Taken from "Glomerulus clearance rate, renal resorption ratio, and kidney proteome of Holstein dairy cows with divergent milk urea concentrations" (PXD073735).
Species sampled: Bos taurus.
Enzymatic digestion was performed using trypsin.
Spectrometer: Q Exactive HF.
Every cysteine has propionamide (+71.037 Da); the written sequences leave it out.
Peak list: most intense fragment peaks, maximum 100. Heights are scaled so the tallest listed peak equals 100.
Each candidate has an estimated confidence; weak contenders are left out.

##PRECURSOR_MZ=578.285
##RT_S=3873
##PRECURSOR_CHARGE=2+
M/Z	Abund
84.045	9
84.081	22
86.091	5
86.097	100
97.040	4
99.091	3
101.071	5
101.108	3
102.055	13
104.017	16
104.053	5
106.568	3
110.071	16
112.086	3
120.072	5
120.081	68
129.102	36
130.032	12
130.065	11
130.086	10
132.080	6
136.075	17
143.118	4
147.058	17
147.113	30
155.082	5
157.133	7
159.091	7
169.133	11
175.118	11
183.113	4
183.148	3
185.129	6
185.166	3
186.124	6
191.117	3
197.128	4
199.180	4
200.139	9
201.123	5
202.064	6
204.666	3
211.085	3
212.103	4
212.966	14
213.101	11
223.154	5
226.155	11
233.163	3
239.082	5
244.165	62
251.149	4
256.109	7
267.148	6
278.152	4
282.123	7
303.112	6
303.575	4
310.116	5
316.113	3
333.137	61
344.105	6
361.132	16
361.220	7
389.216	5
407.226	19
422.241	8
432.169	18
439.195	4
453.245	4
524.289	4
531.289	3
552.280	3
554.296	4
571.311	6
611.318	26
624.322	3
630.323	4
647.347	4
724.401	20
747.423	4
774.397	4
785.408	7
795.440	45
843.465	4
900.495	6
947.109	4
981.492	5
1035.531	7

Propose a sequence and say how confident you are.
CWALGFYPK
Probability: 0.99

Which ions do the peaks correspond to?
K-NH3 immonium	84.081
L/I immonium	86.097
K immonium	101.108
F immonium	120.081
y1-H2O	129.102
y1-NH3	130.086
Y immonium	136.075
a1	147.058
y1	147.113
AL-CO internal	157.133
W immonium	159.091
AL internal	185.129
y2-H2O	226.155
y2	244.165
a2	333.137
b2	361.132
y3-H2O	389.216
y3	407.226
b3	432.169
y4	554.296
y5	611.318
y6	724.401
y7	795.440